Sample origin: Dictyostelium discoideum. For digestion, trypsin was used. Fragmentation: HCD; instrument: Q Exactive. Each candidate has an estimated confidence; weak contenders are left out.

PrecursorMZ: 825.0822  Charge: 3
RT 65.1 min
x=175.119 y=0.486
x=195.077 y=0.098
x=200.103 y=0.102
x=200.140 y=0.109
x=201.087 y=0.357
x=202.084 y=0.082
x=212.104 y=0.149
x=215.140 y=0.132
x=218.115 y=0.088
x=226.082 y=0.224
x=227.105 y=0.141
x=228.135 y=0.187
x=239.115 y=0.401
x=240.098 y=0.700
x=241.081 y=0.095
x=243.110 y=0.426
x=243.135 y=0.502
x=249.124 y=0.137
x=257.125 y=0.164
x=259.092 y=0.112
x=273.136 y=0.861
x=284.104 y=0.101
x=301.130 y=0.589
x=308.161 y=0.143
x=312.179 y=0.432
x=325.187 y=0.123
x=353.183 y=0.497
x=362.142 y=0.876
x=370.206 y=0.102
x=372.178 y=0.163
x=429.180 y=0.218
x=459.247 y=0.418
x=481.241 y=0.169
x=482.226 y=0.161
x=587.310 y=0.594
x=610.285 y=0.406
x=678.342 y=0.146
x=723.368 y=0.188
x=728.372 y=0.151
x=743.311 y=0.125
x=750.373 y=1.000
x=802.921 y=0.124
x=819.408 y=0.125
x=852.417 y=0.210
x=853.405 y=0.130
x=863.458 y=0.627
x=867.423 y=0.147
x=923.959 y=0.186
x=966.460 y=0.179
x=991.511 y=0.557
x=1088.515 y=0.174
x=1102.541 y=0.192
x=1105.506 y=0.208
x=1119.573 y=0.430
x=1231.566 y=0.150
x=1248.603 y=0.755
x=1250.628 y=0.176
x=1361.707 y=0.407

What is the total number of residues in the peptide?
19 amino acid residues.

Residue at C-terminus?
Arginine, symbol R.

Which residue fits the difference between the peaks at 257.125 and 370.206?
The peaks are 113.081 apart, matching leucine or isoleucine (L/I) with residue mass 113.084.

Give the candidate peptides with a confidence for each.
QQIEELENQLEQQLYQFHR (confident)

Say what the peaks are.
750.37: y5; 1248.60: y9; 240.10: b2-NH3; 863.46: y6; 587.31: y4; 991.51: y7; 243.14: internal-IE; 353.18: b3-NH3; 175.12: y1; 312.18: y2; 1119.57: y8; 243.11: internal-NQ; 459.25: y3; 1361.71: y10; 610.29: b5-H2O; 239.12: b2-H2O; 852.42: b7-H2O; 1102.54: y8-NH3; 723.37: b6-H2O; 966.46: b8-H2O; 481.24: b4-H2O; 257.13: b2; 372.18: internal-IEE; 482.23: b4-NH3; 215.14: internal-IE-CO; 853.41: b7-NH3; 819.41: parent-NH3³⁺; 259.09: internal-EE; 370.21: b3; 241.08: internal-EE-H2O

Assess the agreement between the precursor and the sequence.
The calculated m/z equals 825.0751; accordingly, the error equals +8.7 ppm.

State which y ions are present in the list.
y1, y2, y3, y4, y5, y6, y7, y8, y9 and y10.